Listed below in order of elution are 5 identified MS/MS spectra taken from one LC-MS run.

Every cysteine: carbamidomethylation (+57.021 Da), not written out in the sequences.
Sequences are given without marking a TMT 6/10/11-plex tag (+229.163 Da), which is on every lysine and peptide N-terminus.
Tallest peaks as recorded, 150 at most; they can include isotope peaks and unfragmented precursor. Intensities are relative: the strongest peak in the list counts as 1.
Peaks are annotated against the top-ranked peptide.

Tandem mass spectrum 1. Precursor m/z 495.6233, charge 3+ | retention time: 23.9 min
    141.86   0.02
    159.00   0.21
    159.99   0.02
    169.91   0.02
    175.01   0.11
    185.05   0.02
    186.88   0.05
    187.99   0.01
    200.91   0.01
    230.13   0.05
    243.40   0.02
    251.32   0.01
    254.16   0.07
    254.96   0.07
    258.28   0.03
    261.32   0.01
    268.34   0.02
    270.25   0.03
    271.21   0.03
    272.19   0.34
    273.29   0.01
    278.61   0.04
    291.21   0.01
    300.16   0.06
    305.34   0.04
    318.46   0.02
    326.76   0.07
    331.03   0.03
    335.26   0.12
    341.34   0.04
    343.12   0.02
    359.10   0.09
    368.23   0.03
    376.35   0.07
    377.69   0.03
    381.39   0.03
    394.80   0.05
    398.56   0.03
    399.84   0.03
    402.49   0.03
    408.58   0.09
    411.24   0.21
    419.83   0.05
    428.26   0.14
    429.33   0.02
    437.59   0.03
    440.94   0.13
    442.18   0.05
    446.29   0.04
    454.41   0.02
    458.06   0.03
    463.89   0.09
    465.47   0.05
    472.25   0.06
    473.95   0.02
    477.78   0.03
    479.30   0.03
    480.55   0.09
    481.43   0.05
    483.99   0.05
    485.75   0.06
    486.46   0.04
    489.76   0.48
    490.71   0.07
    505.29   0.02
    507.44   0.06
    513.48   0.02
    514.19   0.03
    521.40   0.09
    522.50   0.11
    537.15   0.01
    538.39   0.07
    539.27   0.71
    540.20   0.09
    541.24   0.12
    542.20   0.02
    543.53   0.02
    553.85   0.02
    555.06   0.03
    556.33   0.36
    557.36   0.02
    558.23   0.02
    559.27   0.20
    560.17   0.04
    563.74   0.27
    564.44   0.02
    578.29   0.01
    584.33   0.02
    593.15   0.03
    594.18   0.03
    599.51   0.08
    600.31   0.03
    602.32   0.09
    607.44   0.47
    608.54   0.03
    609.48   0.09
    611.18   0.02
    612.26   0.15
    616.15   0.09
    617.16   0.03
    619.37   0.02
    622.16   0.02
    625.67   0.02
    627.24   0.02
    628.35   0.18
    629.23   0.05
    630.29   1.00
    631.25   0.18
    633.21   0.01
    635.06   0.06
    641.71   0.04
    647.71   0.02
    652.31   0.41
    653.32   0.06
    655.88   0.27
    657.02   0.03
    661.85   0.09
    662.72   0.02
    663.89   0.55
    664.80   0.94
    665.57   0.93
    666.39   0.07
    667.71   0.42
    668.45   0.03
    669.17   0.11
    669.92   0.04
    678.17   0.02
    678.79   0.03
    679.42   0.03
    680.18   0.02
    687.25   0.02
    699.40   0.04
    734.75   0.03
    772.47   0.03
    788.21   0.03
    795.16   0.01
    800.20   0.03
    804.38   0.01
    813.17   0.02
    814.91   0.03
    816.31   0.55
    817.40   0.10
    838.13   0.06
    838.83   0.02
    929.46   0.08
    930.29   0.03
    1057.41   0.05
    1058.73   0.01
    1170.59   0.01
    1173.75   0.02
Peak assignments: 630.29: b4; 539.27: y4-NH3; 816.31: b5; 489.76: parent-H2O 3+; 607.44: b8 2+; 556.33: y4; 272.19: y2; 655.88: b9 2+; 563.74: y9 2+; 159.00: imm. W; 411.24: y3-NH3; 559.27: b3; 631.25: b4 isotope; 612.26: b4-H2O; 428.26: y3; 335.26: y5 2+; 541.24: b3-H2O; 175.01: y1; 817.40: b5 isotope; 602.32: a4; 540.20: y4-NH3 isotope; 463.89: y7 2+; 359.10: b1; 408.58: b5 2+; 929.46: b6; 254.16: y2-H2O; 472.25: b2; 560.17: b3 isotope; 930.29: b6 isotope; 429.33: y3 isotope; 557.36: y4 isotope; 542.20: b3-H2O isotope
Rank 1: ELSAWIQRPR (prob. 99%)
Elemental formula: C64[13C]4H110N19[15N]O17; Intensity explained: 47%; Cleavages seen: 9 of 9

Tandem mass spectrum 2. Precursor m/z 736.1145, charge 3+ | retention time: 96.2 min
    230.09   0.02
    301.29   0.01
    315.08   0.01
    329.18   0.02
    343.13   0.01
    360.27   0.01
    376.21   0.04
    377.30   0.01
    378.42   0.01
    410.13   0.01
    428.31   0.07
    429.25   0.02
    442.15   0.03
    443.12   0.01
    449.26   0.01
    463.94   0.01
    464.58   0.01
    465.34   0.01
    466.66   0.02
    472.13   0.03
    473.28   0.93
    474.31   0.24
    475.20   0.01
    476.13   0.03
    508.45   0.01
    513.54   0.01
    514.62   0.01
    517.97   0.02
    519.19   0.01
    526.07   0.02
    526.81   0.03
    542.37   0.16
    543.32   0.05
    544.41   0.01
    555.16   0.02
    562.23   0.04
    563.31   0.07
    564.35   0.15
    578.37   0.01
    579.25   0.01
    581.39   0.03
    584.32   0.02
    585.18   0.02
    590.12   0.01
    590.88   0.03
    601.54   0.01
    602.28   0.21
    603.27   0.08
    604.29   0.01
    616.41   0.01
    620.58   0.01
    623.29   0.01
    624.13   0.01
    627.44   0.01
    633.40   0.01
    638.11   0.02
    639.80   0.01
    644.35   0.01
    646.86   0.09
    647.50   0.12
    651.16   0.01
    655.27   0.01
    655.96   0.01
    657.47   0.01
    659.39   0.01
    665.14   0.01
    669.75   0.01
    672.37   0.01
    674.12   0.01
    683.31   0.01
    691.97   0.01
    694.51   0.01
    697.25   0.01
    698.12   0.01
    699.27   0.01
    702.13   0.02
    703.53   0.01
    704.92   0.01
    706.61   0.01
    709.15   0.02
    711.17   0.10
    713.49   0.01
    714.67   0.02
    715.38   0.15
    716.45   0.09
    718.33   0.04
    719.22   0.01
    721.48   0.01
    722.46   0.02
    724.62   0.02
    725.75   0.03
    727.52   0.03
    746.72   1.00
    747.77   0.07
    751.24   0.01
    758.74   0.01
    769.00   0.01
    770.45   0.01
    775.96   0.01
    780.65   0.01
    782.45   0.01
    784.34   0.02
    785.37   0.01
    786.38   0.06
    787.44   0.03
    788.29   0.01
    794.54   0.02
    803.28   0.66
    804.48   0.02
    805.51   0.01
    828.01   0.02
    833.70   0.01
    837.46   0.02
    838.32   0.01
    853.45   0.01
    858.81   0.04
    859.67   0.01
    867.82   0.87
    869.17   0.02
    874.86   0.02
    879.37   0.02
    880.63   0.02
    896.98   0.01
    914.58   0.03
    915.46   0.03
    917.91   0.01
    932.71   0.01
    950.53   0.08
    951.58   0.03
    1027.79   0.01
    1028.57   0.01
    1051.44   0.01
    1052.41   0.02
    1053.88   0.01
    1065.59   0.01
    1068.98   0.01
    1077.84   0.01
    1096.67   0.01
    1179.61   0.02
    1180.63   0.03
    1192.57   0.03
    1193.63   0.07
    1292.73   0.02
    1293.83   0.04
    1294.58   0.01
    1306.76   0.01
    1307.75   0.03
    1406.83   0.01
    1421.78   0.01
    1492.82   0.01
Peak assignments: 746.72: b12 2+; 473.28: y2; 867.82: b14 2+; 803.28: b13 2+; 474.31: y2 isotope; 602.28: y3; 542.37: b3; 715.38: y4; 711.17: b11 2+; 646.86: b10 2+; 716.45: y4 isotope; 950.53: b7; 603.27: y3 isotope; 428.31: b2; 786.38: y5; 543.32: b3 isotope; 718.33: b5-H2O; 376.21: y1; 951.58: b7 isotope; 914.58: y6; 787.44: y5 isotope; 581.39: b9-H2O 2+; 837.46: b6; 784.34: y12 2+; 429.25: b2 isotope; 377.30: y1 isotope; 719.22: b5-H2O isotope; 838.32: b6 isotope
Rank 1: VVNPPTLTQLQALEPK (prob. 99%)
Elemental formula: C95[13C]8H174N22[15N]2O28; Intensity explained: 71%; Cleavages seen: 11 of 15

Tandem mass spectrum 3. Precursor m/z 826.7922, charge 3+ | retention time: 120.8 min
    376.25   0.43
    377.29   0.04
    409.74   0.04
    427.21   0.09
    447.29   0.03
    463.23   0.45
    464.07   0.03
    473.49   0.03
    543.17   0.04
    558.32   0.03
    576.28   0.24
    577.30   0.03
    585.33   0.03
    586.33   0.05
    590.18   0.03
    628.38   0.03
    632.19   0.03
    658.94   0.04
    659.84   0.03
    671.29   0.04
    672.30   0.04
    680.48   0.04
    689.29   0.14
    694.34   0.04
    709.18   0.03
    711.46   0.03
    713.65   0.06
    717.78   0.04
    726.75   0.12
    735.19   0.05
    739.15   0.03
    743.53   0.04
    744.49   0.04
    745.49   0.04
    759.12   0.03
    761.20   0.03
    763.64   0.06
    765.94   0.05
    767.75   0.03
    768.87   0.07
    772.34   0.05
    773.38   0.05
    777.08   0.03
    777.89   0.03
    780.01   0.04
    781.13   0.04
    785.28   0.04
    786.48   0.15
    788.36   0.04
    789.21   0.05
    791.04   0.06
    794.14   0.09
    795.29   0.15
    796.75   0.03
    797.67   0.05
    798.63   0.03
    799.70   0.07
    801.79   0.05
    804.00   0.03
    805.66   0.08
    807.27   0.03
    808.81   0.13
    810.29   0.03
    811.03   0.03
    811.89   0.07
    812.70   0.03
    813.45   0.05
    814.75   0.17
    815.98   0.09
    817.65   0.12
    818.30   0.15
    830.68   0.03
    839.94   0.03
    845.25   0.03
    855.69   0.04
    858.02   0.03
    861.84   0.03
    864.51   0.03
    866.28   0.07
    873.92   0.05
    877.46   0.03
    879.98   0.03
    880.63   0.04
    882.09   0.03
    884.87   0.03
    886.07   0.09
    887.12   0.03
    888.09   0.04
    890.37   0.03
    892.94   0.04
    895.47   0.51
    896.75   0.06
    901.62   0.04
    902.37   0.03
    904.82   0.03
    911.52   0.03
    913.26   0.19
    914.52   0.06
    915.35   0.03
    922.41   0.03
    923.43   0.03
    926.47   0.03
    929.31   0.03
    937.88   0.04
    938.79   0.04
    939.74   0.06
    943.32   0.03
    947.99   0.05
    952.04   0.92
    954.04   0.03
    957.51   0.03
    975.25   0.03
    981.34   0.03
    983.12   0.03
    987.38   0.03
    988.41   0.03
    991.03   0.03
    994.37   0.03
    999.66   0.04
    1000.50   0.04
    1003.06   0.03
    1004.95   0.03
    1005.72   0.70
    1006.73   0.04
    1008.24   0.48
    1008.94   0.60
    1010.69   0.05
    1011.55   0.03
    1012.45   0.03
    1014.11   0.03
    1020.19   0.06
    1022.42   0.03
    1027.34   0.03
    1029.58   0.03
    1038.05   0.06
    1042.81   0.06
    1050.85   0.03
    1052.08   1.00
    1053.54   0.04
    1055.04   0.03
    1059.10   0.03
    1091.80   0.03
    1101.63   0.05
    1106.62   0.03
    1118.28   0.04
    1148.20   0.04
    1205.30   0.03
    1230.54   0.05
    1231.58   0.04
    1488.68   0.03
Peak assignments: 1052.08: b17 2+; 952.04: b15 2+; 1008.94: b16 2+; 895.47: b14 2+; 463.23: y2; 376.25: y1; 576.28: y3; 913.26: b6; 786.48: b12-H2O 2+; 795.29: b12 2+; 818.30: y5; 689.29: y4 or y10 2+; 785.28: b5; 543.17: b3; 377.29: y1 isotope; 464.07: y2 isotope; 1488.68: b11; 577.30: y3 isotope
Rank 1: ITVELQSTEEETAELLSK (prob. 99%)
Elemental formula: C102[13C]8H186N22[15N]2O39; Intensity explained: 43%; Cleavages seen: 10 of 17

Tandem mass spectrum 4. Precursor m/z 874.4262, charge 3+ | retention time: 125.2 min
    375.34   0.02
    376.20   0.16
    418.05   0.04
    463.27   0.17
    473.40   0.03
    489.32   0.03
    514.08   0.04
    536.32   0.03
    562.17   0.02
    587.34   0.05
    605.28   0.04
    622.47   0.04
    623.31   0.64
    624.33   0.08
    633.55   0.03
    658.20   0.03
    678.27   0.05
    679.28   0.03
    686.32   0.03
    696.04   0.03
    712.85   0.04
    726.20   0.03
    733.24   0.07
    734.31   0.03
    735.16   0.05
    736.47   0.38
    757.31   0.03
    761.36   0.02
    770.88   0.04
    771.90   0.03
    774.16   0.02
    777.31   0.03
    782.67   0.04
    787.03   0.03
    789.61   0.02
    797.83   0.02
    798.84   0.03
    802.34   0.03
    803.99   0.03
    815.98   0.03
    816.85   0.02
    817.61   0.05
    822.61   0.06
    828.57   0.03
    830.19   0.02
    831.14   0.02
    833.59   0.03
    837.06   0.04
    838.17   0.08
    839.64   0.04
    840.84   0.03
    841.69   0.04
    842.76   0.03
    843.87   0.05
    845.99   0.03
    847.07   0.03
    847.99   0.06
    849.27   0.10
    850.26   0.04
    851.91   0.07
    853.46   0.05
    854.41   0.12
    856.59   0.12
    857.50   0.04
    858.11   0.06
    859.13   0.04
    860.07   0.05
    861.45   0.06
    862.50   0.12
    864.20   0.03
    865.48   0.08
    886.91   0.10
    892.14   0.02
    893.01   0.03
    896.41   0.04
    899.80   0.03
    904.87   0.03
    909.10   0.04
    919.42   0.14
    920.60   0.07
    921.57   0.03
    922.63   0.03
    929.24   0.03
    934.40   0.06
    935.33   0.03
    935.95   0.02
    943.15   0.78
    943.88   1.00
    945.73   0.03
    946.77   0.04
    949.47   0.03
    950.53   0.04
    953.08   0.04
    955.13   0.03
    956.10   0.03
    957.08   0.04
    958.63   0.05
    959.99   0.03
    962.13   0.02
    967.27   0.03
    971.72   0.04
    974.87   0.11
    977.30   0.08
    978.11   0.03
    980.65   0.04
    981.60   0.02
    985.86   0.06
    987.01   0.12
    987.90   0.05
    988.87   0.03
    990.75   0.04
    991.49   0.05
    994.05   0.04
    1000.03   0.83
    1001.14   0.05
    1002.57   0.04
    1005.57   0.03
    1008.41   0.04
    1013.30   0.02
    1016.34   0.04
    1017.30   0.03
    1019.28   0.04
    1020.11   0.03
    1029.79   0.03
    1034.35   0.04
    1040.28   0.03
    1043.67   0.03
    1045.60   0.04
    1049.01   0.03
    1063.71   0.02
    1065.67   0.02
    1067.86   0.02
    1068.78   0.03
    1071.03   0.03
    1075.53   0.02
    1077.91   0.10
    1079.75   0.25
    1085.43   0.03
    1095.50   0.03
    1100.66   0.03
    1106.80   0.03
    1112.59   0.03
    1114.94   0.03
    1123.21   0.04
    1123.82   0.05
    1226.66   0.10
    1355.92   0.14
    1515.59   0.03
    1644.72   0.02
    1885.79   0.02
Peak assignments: 943.88: b13 2+; 1000.03: b14 2+; 623.31: y3; 736.47: y4; 1079.75: b15 2+ or b7; 463.27: y2; 376.20: y1; 919.42: b6; 886.91: b12 2+; 1226.66: b8; 849.27: y5; 977.30: y6; 624.33: y3 isotope; 920.60: b6 isotope; 850.26: y5 isotope; 1515.59: b10; 978.11: y6 isotope; 1644.72: b11; 1885.79: b13
Rank 1: GLADFWCFECEQLICSK (prob. 99%)
Elemental formula: C111[13C]8H179N25[15N]2O33S3; Intensity explained: 41%; Cleavages seen: 9 of 16

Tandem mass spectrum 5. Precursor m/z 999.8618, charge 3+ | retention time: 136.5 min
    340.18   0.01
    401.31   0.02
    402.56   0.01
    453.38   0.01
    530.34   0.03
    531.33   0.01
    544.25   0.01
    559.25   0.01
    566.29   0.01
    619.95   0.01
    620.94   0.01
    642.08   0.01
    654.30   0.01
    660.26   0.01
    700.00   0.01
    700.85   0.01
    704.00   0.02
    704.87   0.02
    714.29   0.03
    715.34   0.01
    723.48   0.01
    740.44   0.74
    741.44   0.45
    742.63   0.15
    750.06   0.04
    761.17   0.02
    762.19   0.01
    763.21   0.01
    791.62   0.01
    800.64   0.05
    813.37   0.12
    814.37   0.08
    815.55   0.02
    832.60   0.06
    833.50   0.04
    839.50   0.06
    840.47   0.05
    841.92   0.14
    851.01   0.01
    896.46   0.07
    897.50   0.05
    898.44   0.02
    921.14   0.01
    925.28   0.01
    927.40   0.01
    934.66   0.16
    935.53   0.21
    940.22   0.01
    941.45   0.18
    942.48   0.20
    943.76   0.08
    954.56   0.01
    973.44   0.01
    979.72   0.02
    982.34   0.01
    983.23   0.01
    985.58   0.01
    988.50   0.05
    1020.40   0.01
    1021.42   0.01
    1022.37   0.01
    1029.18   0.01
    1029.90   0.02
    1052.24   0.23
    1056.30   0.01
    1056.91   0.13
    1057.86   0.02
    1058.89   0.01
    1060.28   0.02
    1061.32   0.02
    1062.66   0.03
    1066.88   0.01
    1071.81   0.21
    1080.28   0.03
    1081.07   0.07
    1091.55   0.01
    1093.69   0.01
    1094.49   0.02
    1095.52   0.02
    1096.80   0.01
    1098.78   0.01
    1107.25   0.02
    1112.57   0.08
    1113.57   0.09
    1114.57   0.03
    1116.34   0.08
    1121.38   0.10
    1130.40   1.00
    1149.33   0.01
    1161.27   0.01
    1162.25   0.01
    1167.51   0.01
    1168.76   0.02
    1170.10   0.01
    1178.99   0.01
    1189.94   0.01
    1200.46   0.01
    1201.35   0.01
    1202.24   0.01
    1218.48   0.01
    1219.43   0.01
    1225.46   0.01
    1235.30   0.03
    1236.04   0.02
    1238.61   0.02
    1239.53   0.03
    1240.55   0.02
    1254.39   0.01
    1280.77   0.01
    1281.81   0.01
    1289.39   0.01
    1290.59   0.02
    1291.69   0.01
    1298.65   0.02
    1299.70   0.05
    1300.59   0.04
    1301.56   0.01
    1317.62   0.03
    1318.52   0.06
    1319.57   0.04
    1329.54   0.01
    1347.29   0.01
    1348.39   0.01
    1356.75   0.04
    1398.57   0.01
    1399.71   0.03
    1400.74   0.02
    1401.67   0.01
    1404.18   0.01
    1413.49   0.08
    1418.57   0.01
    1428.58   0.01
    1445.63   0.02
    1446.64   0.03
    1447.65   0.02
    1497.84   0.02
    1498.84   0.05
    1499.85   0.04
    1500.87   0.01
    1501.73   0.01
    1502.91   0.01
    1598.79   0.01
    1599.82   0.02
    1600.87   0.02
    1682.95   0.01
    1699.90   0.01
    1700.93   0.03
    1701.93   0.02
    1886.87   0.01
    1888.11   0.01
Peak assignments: 740.44: y6; 741.44: y6 isotope; 941.45: b6; 934.66: b14-H2O 2+; 841.92: b13-H2O 2+ or b13-NH3 2+; 813.37: b5; 1112.57: y10; 943.76: b14 2+; 814.37: b5 isotope; 896.46: y8; 839.50: y7; 800.64: y14 2+; 530.34: y4; 714.29: b4; 1399.71: y12; 1497.84: b11; 1600.87: y14 isotope; 1238.61: b9; 1599.82: y14; 1400.74: y12 isotope; 531.33: y4 isotope; 715.34: b4 isotope
Rank 1: WQGLVQPEACVTTWDTGVPLELLR (prob. 99%)
Elemental formula: C133[13C]4H214N33[15N]O39S; Intensity explained: 35%; Cleavages seen: 12 of 23

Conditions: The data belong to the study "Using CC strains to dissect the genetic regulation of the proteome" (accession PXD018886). Taxon: Mus musculus. Conditions of this sample: material: liver; strain: Collaborative Cross inbred strains (mixed); mixed: 10 Collaborative Cross mice of both sexes plus pooled reference channel. The digestion used trypsin. The instrument in this experiment was Orbitrap Fusion Lumos; ions were fragmented by CID. Fragments were measured at unit resolution, so match them within 0.5 m/z.